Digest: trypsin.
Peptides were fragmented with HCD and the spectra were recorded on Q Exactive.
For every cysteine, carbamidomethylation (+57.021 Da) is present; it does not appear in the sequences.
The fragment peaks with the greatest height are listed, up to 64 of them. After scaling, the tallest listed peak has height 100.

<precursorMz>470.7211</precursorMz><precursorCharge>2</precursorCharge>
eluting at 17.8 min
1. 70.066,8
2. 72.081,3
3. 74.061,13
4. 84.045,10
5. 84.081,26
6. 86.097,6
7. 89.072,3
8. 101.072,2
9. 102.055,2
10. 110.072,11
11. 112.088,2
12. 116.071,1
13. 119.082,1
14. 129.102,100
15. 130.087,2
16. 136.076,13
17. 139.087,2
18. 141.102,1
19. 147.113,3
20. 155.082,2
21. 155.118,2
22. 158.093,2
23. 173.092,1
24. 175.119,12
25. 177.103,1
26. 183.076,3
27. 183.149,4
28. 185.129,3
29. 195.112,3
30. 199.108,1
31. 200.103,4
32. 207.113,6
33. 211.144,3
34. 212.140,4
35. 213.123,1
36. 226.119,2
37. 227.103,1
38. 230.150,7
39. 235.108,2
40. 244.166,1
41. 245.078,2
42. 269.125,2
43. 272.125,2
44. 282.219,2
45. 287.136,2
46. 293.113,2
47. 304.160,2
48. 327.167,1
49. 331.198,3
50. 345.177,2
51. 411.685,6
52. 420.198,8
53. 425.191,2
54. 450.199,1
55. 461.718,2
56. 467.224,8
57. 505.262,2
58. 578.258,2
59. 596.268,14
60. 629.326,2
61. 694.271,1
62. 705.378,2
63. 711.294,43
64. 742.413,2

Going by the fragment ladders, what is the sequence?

The precursor m/z of 470.7211 at charge 2+ translates to a neutral mass of 939.428 Da.

y ions: C-terminus first, starting mass water plus a proton (19.018):
y1 175.119: +156.101 = R
y2 304.160: +129.041 = E
y3 467.224: +163.064 = Y
y4 596.268: +129.044 = E
y5 711.294: +115.026 = D
Subtracting the last y ion from MH+: 229.14 = maybe K + T; order not shown

From a start of one proton (1.007), the b ions read from the N-terminal end:
b2 230.150: +229.143 = maybe K + T; order not shown
b3 345.177: +115.027 = D

Combined: [229.143]DEYER. These steps give only the mass of each gap.

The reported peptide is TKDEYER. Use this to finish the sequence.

229.143 Da is TK, whose residues add up to 229.143.
The whole peptide comes to 939.430 Da, against 939.428 measured.

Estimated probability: 99%
Peaks accounted for:
74.061: a1
84.045: imm(E-H2O)
84.081: imm(K-NH3)
102.055: imm(E)
112.088: imm(R-NH3)
136.076: imm(Y)
158.093: y1-NH3
175.119: y1
212.140: b2-H2O
213.123: b2-NH3
230.150: b2
287.136: y2-NH3
304.160: y2
327.167: b3-H2O
345.177: b3
411.685: y6-NH3(2+)
420.198: y6(2+)
450.199: y3-NH3
461.718: prec-H2O(2+)
467.224: y3
578.258: y4-H2O
596.268: y4
694.271: y5-NH3
711.294: y5